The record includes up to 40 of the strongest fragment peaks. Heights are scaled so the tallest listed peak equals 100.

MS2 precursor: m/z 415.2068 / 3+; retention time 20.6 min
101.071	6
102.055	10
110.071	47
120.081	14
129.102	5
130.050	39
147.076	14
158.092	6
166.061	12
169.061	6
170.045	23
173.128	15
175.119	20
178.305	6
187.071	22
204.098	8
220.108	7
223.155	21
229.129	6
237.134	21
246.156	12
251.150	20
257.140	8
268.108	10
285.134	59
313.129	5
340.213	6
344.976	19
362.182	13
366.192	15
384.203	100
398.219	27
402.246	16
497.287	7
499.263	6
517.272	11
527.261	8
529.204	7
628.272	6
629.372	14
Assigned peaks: 102.055 Imm-E, 110.071 Imm-H, 120.081 Imm-F, 158.092 y1-NH3, 175.119 y1, 229.129 y2-NH3, 237.134 b2, 246.156 y2, 257.140 internal HF-CO, 285.134 internal HF, 384.203 b3, 402.246 y4, 499.263 y5-H2O, 517.272 y5, 529.204 internal HFED, 628.272 b5
Sequences that fit:
1. VHFEDVDGVAR [99%]
Mods: none
Elemental formula: C54H82N16O18
Calculated mass: 1242.5993 Da
Matched intensity: 52%
Cleavages seen: 7 of 10
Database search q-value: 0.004
Order not fixed by the main ion series: V1-H2, E4-D5, G8-V9

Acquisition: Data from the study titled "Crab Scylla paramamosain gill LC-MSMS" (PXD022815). Sample origin: Scylla paramamosain. The peptides come from proteins digested with trypsin. Instrument = Orbitrap Fusion Lumos; fragmentation = HCD.